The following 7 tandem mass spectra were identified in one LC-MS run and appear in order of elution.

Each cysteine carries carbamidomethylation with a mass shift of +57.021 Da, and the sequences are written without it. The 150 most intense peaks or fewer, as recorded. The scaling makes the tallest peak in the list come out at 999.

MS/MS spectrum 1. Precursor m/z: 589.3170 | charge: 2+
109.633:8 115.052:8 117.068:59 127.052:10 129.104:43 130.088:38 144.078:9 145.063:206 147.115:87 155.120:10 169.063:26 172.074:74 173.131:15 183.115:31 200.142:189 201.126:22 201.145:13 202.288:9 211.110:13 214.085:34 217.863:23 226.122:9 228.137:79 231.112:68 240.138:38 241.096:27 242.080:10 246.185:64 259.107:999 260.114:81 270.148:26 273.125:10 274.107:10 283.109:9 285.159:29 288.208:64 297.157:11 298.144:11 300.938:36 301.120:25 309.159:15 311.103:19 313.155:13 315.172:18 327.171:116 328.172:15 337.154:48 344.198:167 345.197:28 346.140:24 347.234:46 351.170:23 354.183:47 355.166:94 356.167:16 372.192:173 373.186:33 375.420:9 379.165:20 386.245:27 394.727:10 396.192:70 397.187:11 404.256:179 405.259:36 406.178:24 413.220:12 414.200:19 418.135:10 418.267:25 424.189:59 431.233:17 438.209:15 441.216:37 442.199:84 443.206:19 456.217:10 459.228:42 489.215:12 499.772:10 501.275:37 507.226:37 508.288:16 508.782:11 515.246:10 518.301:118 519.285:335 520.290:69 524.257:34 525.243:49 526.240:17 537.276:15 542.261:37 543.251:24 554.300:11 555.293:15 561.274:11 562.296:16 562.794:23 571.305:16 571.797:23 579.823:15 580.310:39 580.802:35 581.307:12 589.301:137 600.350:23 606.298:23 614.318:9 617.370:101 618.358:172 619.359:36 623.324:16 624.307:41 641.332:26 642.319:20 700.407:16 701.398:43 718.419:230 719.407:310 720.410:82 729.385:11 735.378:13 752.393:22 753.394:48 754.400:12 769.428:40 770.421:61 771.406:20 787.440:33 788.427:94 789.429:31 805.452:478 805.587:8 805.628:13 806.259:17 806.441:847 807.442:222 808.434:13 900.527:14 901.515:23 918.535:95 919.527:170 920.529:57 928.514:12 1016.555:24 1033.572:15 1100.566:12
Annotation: 147.12 -> y1 +K, 246.19 -> y2 +V, 347.23 -> y3 +T, 404.26 -> y4 +G, 519.29 -> y5 +N(deam), 618.36 -> y6 +V, 719.41 -> y7 +T, 806.44 -> y8 +S, 919.53 -> y9 +L, 1033.57 -> y10 +N, 145.06 -> b2 +SG, 259.11 -> b3 +N, 372.19 -> b4 +L, 459.23 -> b5 +S, 129.10 -> y1-H2O, 130.09 -> y1-NH3, 386.25 -> y4-H2O, 501.28 -> y5-H2O, 600.35 -> y6-H2O, 701.40 -> y7-H2O, 788.43 -> y8-H2O, 901.52 -> y9-H2O, 127.05 -> b2-H2O, 241.10 -> b3-H2O, 242.08 -> b3-NH3, 354.18 -> b4-H2O, 355.17 -> b4-NH3, 441.22 -> b5-H2O, 442.20 -> b5-NH3, 542.26 -> b6-H2O, 543.25 -> b6-NH3, 641.33 -> b7-H2O, 642.32 -> b7-NH3, 117.07 -> a2, 231.11 -> a3, 344.20 -> a4, 431.23 -> a5, 580.31 -> p-H2O^2+, 580.80 -> p-NH3^2+, 144.08 -> internal-GN-CO, 172.07 -> internal-GN, 173.13 -> internal-LS-CO, 183.12 -> internal-LS-H2O, 200.14 -> internal-NL-CO, 201.13 -> internal-LS, 228.14 -> internal-NL, 274.11 -> internal-N(deam)GT, 285.16 -> internal-GNL, 297.16 -> internal-NLS-H2O, 315.17 -> internal-NLS, 201.15 -> internal-NL-CO M+1, 356.17 -> b4-NH3 M+1, 405.26 -> y4 M+1, 443.21 -> b5-NH3 M+1, 520.29 -> y5 M+1, 581.31 -> p-NH3^2+ M+1, 619.36 -> y6 M+1, 720.41 -> y7 M+1, 789.43 -> y8-H2O M+1, 807.44 -> y8 M+1, 920.53 -> y9 M+1
Proposed sequence: SGNLSTVN(deam)GTVK
Conf.: 0.85
Runners-up: SGNLSTVNGTVK isolated at M+1 [0.10]
A deamidated peptide is hard to tell from a heavier isotope of the unmodified one.
Elemental formula: C48H84N14O20
Calculated monoisotopic mass: 1176.5986 Da
Precursor mass error: +17.7 ppm
Bond coverage: 10 of 11
Order taken from the database: S1-G2

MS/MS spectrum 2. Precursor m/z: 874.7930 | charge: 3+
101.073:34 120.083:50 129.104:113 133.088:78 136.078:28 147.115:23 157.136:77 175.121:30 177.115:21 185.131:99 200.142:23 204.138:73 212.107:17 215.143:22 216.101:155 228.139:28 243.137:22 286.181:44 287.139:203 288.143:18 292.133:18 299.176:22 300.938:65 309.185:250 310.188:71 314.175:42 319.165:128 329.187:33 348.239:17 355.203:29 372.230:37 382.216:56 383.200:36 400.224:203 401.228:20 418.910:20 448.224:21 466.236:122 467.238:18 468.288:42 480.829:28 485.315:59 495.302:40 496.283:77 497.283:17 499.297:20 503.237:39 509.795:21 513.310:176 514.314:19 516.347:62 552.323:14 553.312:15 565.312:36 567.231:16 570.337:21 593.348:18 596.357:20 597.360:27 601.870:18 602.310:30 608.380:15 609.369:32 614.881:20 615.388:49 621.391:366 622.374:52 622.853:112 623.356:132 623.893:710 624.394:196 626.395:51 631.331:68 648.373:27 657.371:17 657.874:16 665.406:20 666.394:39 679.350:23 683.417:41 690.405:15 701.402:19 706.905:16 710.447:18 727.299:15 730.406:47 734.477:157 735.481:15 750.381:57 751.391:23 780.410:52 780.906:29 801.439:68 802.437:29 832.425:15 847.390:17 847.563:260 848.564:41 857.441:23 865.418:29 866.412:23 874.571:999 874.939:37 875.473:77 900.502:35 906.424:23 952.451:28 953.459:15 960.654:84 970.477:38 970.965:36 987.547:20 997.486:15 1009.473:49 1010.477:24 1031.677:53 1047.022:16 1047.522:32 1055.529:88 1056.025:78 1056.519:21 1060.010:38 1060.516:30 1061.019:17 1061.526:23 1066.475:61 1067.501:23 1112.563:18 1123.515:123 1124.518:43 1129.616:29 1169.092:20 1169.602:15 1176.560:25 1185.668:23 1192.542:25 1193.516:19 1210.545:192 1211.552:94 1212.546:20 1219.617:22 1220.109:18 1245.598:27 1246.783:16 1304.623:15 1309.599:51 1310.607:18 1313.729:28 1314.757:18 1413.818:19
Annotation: 147.12 -> y1 +K, 204.14 -> y2 +G, 319.17 -> y3 +N(deam), 466.24 -> y4 +F, 565.31 -> y5 +V, 679.35 -> y6 +N, 750.38 -> y7 +A, 865.42 -> y8 +D, 952.45 -> y9 +S, 1009.47 -> y10 +G, 1123.52 -> y12 +GG, 1210.55 -> y13 +S, 906.42 -> y18^2+, 970.48 -> y19^2+ +K, 1055.53 -> y21^2+ +GI, 1169.09 -> y23^2+ +NI, 1219.62 -> y24^2+ +T, 185.13 -> b2 +AL, 286.18 -> b3 +T, 400.22 -> b4 +N, 513.31 -> b5 +I, 570.34 -> b6 +G, 683.42 -> b7 +I, 1185.67 -> b11, 593.35 -> b11^2+, 1313.73 -> b12 +Q, 657.37 -> b12^2+, 706.91 -> b13^2+ +V, 129.10 -> y1-H2O, 448.22 -> y4-H2O, 1192.54 -> y13-H2O, 1193.52 -> y13-NH3, 382.22 -> b4-H2O, 383.20 -> b4-NH3, 495.30 -> b5-H2O, 496.28 -> b5-NH3, 552.32 -> b6-H2O, 553.31 -> b6-NH3, 665.41 -> b7-H2O, 666.39 -> b7-NH3, 648.37 -> b12-H2O^2+, 157.14 -> a2, 372.23 -> a4, 485.32 -> a5, 329.19 -> internal-LTN, 101.07 -> immonium Q, 120.08 -> immonium F, 136.08 -> immonium Y, 401.23 -> b4 M+1, 467.24 -> y4 M+1, 497.28 -> b5-NH3 M+1, 514.31 -> b5 M+1, 657.87 -> b12^2+ M+1, 751.39 -> y7 M+1, 953.46 -> y9 M+1, 1010.48 -> y10 M+1, 1056.03 -> y21^2+ M+1, 1056.52 -> y21^2+ M+2, 1124.52 -> y12 M+1, 1169.60 -> y23^2+ M+1, 1211.55 -> y13 M+1, 1212.55 -> y13 M+2, 1220.11 -> y24^2+ M+1
Proposed sequence: ALTNIGIKPNYQVSGGGSDANVFN(deam)GK
Conf.: 0.99
Elemental formula: C114H180N32O39
Calculated monoisotopic mass: 2621.3085 Da
Precursor mass error: +18.5 ppm
Bond coverage: 21 of 25
Order taken from the database: A1-L2, P9-Y11

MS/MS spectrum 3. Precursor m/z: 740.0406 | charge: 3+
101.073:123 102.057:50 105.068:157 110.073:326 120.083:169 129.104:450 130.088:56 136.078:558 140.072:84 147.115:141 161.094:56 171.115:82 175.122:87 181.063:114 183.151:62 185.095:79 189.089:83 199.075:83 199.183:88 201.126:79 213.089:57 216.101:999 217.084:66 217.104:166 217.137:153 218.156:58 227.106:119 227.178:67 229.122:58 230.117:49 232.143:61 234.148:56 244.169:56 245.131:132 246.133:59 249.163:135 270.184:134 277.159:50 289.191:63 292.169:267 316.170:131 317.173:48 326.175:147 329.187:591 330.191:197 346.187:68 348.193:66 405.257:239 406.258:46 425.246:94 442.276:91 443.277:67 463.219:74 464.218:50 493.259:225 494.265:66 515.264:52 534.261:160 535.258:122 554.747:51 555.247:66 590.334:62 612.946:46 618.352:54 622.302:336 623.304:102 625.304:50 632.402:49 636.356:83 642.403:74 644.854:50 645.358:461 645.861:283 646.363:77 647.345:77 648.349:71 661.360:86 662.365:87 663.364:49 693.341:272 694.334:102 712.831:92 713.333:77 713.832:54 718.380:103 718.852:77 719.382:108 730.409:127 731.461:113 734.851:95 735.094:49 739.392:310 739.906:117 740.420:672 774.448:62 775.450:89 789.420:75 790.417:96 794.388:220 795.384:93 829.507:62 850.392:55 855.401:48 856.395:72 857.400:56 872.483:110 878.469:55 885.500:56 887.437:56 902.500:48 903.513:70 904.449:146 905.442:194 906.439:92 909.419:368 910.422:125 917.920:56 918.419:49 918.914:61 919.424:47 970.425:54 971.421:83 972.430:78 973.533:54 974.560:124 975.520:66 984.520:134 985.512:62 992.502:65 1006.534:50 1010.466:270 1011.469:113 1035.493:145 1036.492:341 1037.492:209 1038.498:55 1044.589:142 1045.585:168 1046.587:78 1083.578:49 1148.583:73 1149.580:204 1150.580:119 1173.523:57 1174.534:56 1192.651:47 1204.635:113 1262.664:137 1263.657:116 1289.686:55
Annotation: 175.12 -> y1 +R, 232.14 -> y2 +G, 346.19 -> y3 +N, 493.26 -> y4 +F, 622.30 -> y5 +E, 693.34 -> y6 +A, 794.39 -> y7 +T, 909.42 -> y8 +D, 1010.47 -> y9 +T, 1173.52 -> y10 +Y, 292.17 -> b2 +YK, 405.26 -> b3 +I, 1044.59 -> b9, 326.18 -> internal-PEV, 425.25 -> internal-PEVV, 102.06 -> immonium E, 120.08 -> immonium F, 136.08 -> immonium Y, 406.26 -> b3 M+1, 494.27 -> y4 M+1, 623.30 -> y5 M+1, 795.38 -> y7 M+1, 910.42 -> y8 M+1, 1011.47 -> y9 M+1, 1045.59 -> b9 M+1, 1046.59 -> b9 M+2, 1174.53 -> y10 M+1
Proposed sequence: YKIPEVVTNYTDTAEFNGR isolated at M+1
Conf.: 0.85
Runners-up: YKIPEVVTN(deam)YTDTAEFNGR [0.10]
A deamidated peptide is hard to tell from a heavier isotope of the unmodified one.
Elemental formula: C99H149N25O33
Calculated monoisotopic mass: 2216.0750 Da
Bond coverage: 12 of 18
Order taken from the database: Y1-K2, P4-N9

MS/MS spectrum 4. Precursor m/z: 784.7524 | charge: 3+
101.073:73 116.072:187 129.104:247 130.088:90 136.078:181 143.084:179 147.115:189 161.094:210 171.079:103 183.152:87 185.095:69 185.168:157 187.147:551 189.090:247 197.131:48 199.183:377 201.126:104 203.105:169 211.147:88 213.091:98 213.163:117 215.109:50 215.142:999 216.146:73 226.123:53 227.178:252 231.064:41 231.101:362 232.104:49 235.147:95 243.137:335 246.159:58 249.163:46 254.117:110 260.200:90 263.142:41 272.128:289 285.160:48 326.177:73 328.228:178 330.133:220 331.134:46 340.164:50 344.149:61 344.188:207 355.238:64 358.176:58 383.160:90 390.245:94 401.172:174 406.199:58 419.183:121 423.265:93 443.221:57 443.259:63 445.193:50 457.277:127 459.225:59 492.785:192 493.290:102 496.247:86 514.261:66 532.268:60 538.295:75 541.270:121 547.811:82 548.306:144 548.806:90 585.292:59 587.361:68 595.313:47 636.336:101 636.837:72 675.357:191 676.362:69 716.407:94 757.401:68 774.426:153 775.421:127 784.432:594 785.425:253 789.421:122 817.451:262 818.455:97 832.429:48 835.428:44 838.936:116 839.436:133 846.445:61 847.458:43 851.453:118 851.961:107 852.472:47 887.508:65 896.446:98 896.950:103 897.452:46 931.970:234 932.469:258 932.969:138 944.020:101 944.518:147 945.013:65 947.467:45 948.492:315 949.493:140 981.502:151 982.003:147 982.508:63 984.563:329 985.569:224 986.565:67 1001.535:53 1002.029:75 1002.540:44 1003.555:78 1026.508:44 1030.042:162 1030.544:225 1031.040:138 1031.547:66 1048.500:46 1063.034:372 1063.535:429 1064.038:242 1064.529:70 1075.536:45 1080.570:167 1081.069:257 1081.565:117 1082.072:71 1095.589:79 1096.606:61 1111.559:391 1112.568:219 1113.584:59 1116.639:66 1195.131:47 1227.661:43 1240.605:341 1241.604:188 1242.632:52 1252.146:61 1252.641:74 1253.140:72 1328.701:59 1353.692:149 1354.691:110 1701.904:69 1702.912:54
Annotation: 246.16 -> y2 +AR, 846.45 -> y8, 636.34 -> y12^2+, 757.40 -> y14^2+ +IE, 838.94 -> y15^2+ +Y, 896.45 -> y16^2+ +D, 931.97 -> y17^2+ +A, 981.50 -> y18^2+ +V, 1063.03 -> y19^2+ +Y, 227.18 -> b2 +II, 390.25 -> b3 +Y, 1080.57 -> b9, 358.18 -> y3-NH3, 215.11 -> y4-NH3^2+, 199.18 -> a2, 136.08 -> immonium Y, 636.84 -> y12^2+ M+1, 839.44 -> y15^2+ M+1, 896.95 -> y16^2+ M+1, 897.45 -> y16^2+ M+2, 932.47 -> y17^2+ M+1, 932.97 -> y17^2+ M+2, 982.00 -> y18^2+ M+1, 982.51 -> y18^2+ M+2, 1063.54 -> y19^2+ M+1, 1064.04 -> y19^2+ M+2, 1081.57 -> b9 M+1
Proposed sequence: IIYVADYIEPGRDFPGVAEAR isolated at M+1
Conf.: 0.90
Elemental formula: C108H163N27O32
Calculated monoisotopic mass: 2350.1957 Da
Bond coverage: 9 of 20
Order taken from the database: I8-E9, P10-D13, F14-E19, A20-R21

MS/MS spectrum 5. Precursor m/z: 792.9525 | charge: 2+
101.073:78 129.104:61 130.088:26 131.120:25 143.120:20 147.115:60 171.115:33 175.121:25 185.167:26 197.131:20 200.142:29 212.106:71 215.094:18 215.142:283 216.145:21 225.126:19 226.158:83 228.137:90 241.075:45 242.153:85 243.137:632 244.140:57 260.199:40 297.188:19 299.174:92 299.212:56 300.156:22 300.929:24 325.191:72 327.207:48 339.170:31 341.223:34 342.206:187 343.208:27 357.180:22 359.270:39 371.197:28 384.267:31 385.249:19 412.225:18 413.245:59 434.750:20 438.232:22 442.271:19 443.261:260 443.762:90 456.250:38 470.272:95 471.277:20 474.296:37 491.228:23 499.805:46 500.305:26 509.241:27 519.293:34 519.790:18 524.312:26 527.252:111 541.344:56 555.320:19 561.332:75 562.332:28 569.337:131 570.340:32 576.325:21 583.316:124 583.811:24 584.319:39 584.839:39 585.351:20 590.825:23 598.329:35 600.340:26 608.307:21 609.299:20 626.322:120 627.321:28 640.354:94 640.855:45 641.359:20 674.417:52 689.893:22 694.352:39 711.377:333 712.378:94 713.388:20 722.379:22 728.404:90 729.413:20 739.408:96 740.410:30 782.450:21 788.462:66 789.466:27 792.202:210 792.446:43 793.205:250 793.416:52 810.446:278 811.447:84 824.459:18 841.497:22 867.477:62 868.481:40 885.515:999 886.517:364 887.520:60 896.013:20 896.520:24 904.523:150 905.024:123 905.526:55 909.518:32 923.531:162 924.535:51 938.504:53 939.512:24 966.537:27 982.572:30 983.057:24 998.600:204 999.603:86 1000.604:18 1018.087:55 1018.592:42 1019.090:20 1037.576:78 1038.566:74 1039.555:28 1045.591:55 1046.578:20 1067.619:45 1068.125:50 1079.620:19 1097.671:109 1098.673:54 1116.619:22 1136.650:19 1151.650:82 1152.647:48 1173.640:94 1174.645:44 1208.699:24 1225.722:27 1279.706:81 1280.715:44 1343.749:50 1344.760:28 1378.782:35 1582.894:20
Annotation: 147.12 -> y1 +K, 260.20 -> y2 +I, 359.27 -> y3 +V, 474.30 -> y4 +D, 561.33 -> y5 +S, 674.42 -> y6 +L, 788.46 -> y7 +N, 885.52 -> y8 +P, 443.26 -> y8^2+, 998.60 -> y9 +L, 499.81 -> y9^2+, 1097.67 -> y10 +V, 1225.72 -> y11 +Q, 129.10 -> y1-H2O, 130.09 -> y1-NH3, 434.75 -> y8-NH3^2+, 1208.70 -> y11-NH3, 1582.89 -> p, 325.19 -> internal-LPN, 341.22 -> internal-LQV, 371.20 -> internal-ELQ, 412.23 -> internal-PNLS, 527.25 -> internal-PNLSD, 626.32 -> internal-PNLSDV, 101.07 -> immonium Q, 443.76 -> y8^2+ M+1, 500.31 -> y9^2+ M+1, 562.33 -> y5 M+1, 627.32 -> internal-PNLSDV M+1, 789.47 -> y7 M+1, 886.52 -> y8 M+1, 887.52 -> y8 M+2, 999.60 -> y9 M+1, 1000.60 -> y9 M+2, 1098.67 -> y10 M+1
Proposed sequence: DELQVLPNLSDVIK isolated at M+2
Conf.: 0.99
Elemental formula: C70H119N17O24
Calculated monoisotopic mass: 1581.8614 Da
Bond coverage: 11 of 13
Order taken from the database: D1-L3

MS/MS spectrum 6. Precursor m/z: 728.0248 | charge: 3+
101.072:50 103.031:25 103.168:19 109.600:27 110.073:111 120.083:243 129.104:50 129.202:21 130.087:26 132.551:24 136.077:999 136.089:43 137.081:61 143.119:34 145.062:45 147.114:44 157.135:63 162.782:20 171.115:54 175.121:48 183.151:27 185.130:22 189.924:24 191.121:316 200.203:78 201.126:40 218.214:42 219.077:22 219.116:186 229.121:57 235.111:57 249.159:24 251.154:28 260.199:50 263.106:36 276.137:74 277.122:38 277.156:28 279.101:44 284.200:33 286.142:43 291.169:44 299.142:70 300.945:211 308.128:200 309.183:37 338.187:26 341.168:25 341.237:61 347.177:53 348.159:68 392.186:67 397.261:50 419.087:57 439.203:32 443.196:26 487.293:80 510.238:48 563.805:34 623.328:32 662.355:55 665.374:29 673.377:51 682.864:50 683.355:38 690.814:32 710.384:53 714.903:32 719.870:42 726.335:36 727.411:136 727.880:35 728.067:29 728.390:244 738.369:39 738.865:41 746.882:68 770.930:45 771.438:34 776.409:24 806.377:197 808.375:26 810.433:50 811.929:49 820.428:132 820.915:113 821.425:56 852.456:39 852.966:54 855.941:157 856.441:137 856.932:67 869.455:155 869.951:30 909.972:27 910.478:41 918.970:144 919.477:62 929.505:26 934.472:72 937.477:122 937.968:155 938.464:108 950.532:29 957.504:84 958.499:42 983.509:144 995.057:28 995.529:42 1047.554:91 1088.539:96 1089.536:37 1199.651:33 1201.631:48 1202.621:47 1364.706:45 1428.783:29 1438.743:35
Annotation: 147.11 -> y1 +K, 260.20 -> y2 +I, 397.26 -> y3 +H, 957.50 -> y7, 1088.54 -> y8 +M, 1201.63 -> y9 +I, 1364.71 -> y10 +Y, 746.88 -> y11^2+ +Q, 855.94 -> y13^2+ +AF, 937.48 -> y14^2+ +Y, 145.06 -> b2 +SG, 308.13 -> b3 +Y, 129.10 -> y1-H2O, 130.09 -> y1-NH3, 738.37 -> y11-NH3^2+, 347.18 -> internal-AFQ, 439.20 -> internal-FQY, 510.24 -> internal-YAFQ, 101.07 -> immonium Q, 110.07 -> immonium H, 120.08 -> immonium F, 136.08 -> immonium Y, 137.08 -> immonium Y M+1, 738.87 -> y11-NH3^2+ M+1, 856.44 -> y13^2+ M+1, 1089.54 -> y8 M+1
Proposed sequence: SGYYAFQYIMHEFFHIK isolated at M+1
Conf.: 0.99
Elemental formula: C107H141N23O25S
Calculated monoisotopic mass: 2180.0190 Da
Bond coverage: 11 of 16
Order taken from the database: S1-G2, A5-F6, H11-F14

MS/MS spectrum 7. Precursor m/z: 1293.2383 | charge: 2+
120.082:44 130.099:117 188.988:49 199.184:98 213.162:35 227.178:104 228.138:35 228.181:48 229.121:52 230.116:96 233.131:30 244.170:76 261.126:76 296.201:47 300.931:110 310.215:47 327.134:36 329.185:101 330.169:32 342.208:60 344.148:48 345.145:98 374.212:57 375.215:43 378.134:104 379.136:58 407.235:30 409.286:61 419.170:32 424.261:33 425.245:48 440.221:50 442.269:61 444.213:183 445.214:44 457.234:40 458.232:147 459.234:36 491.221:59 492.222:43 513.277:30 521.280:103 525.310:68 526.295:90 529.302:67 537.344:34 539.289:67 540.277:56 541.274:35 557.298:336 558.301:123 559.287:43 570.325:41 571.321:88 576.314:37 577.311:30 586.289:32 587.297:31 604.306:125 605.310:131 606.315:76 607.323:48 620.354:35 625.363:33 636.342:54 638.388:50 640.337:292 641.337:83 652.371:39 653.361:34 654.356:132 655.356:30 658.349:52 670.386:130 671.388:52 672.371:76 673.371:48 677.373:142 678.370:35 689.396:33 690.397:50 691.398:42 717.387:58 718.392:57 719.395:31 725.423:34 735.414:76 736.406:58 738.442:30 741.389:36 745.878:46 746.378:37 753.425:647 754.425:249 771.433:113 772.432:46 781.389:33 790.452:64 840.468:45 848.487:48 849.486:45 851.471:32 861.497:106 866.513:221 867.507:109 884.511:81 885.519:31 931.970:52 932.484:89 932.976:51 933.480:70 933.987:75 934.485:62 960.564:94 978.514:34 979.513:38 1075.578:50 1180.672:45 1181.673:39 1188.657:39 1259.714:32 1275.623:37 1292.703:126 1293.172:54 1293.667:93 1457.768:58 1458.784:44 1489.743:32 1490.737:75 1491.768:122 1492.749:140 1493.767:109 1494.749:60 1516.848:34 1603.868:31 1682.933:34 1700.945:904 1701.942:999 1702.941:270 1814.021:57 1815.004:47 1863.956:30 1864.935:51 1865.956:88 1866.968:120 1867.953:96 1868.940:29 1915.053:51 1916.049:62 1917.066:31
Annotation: 244.17 -> y2 +PK, 407.24 -> y3 +Y, 521.28 -> y5 +GG, 620.35 -> y6 +V, 677.37 -> y7 +G, 790.45 -> y8 +L, 861.50 -> y9 +A, 960.56 -> y10 +V, 1075.58 -> y11 +D, 1188.66 -> y12 +L, 1259.71 -> y13 +A, 1516.85 -> y16 +GSL, 1603.87 -> y17 +S, 1700.95 -> y18 +P, 1814.02 -> y19 +I, 1915.05 -> y20 +T, 229.12 -> b2 +ID, 330.17 -> b3 +T, 458.23 -> b4 +Q, 557.30 -> b5 +V, 670.39 -> b6 +L, 771.43 -> b7 +T, 884.51 -> b8 +I, 1682.93 -> y18-H2O, 440.22 -> b4-H2O, 539.29 -> b5-H2O, 540.28 -> b5-NH3, 652.37 -> b6-H2O, 653.36 -> b6-NH3, 753.43 -> b7-H2O, 866.51 -> b8-H2O, 529.30 -> a5, 213.16 -> internal-VL, 228.14 -> internal-QV, 230.12 -> internal-TQ, 233.13 -> internal-YP-CO, 261.13 -> internal-YP, 327.13 -> internal-DTQ-H2O, 329.19 -> internal-TQV, 345.15 -> internal-DTQ, 442.27 -> internal-TQVL, 444.21 -> internal-DTQV, 445.21 -> internal-DTQV M+1, 459.23 -> b4 M+1, 558.30 -> b5 M+1, 671.39 -> b6 M+1, 754.43 -> b7-H2O M+1, 772.43 -> b7 M+1, 885.52 -> b8 M+1, 1701.94 -> y18 M+1, 1702.94 -> y18 M+2, 1916.05 -> y20 M+1, 1917.07 -> y20 M+2
Proposed sequence: IDTQVLTIPSGSLALDVALGVGGYPK isolated at M+1
Conf.: 0.99
Elemental formula: C117H194N28O37
Calculated monoisotopic mass: 2583.4160 Da
Bond coverage: 20 of 25
Order taken from the database: I1-D2, G11-L13, P25-K26

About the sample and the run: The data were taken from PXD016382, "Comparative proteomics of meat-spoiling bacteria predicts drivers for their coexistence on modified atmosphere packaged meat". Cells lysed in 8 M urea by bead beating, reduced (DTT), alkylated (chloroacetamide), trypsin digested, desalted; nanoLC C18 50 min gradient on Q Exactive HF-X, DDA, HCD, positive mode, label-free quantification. Sample conditions: material: bacterial cells; medium: meat simulation medium; time: exponential growth phase. The peptides come from proteins digested with trypsin. How were the spectra acquired? On Q Exactive HF-X, using HCD.